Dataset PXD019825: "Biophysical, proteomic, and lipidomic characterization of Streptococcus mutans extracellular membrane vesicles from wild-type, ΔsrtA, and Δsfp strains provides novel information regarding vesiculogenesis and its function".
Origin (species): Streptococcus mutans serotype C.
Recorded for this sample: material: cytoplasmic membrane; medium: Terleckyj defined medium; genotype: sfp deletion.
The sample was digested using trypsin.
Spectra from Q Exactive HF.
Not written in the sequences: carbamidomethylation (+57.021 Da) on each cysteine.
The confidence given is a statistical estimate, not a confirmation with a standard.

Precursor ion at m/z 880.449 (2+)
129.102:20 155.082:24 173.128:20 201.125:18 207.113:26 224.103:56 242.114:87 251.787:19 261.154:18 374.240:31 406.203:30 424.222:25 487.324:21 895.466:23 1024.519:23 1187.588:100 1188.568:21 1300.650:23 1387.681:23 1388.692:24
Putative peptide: ATSLSIYEMNYLLNK
Estimated confidence: 0.99
Next best: none in contention
Modifications: none
Explained intensity: 72%
Backbone bonds with an ion: 8 of 14
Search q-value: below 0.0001
Protein: CBS domain-containing protein (IGS65_000445, A0AAX1K3D0)
Protein positions: 60-74
Measured neutral mass: 1758.883 Da
Residues the ladder does not order: A1-L4, M9-Y11, N14-K15
Interpreted peaks: {"y(1)-H2O": 129.10, "b(2)-H2O": 155.08, "SL-CO internal": 173.13, "SL internal": 201.13, "b(3)-H2O": 242.11, "y(2)": 261.15, "y(3)": 374.24, "y(4)": 487.32, "y(7)": 895.47, "y(8)": 1024.52, "y(9)": 1187.59, "y(10)": 1300.65, "y(11)": 1387.68, "y(11) 13C": 1388.69}